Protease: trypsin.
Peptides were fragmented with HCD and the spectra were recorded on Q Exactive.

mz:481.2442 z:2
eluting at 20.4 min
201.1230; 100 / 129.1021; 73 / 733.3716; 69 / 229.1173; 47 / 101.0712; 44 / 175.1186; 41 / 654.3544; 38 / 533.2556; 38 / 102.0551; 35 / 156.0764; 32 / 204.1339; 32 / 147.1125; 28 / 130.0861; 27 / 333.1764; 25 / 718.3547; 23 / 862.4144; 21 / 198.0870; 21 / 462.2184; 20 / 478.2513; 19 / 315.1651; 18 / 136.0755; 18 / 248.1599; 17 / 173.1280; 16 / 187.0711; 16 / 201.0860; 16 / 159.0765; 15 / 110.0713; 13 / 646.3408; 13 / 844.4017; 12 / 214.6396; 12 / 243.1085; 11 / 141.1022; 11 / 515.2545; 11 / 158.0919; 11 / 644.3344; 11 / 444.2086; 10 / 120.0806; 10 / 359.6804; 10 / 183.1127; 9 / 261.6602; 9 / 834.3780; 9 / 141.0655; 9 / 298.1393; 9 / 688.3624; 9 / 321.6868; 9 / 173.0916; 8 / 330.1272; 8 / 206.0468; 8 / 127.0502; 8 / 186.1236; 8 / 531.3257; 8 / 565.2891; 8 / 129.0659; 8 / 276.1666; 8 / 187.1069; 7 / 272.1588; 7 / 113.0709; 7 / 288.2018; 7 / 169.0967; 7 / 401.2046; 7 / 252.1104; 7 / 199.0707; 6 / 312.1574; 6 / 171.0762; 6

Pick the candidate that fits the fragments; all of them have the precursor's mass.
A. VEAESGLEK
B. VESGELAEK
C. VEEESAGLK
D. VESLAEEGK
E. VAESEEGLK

Best fit: D

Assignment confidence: secure
Assignments:
y_1 147.1125
y_2 204.1339
y_3 333.1764
y_4 462.2184
y_5 533.2556
y_6 646.3408
y_7 733.3716
y_8 862.4144
b_2 229.1173
y_1-H2O 129.1021
y_1-NH3 130.0861
y_2-H2O 186.1236
y_2-NH3 187.1069
y_3-H2O 315.1651
y_4-H2O 444.2086
y_8-H2O 844.4017
b_3-H2O 298.1393
a_2 201.1230
int EG-CO 159.0765
int AE-CO 173.0916
int EG 187.0711
int AE 201.0860
int SLA 272.1588
int AEE 330.1272
int ESLA 401.2046
imm. E 102.0551